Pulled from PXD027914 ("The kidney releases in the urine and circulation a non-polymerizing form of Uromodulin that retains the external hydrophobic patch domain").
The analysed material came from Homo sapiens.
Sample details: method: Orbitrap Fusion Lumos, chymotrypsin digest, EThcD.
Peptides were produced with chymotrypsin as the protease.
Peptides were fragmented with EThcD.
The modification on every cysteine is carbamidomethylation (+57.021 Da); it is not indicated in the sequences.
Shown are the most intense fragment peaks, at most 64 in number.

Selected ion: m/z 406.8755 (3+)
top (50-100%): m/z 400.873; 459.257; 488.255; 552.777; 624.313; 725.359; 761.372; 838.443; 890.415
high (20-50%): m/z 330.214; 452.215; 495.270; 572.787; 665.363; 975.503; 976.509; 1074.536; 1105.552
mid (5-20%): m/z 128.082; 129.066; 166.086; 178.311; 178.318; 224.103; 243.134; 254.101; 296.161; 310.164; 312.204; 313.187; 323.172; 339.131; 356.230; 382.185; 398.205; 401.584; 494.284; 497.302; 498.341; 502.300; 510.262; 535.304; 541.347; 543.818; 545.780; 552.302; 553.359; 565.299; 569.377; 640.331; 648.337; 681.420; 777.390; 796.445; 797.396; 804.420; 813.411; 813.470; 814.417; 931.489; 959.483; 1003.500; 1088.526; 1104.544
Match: QAIEHELHEL
Posterior probability: 99%
Modifications: none; Chemical formula: C53H83N15O18; Monoisotopic mass: 1217.6041 Da; Error: +0.5 ppm; Protein: Glutaminyl-peptide cyclotransferase (QPCT, Q16769); Organism: Homo sapiens
Fragment assignments:
398.205: y3+
640.331: y5+
777.390: y6+
510.262: y8++
545.780: y9++
382.185: z3+
495.270: z4+
624.313: z5+
761.372: z6+
890.415: z7+
1003.500: z8+
1074.536: z9+
313.187: b3+
330.214: c3+
459.257: c4+
725.359: c6+
838.443: c7+
975.503: c8+
488.255: c8++
1104.544: c9+
552.777: c9++
243.134: y2-H2O+
296.161: b3-NH3+
400.873: prec-H2O+++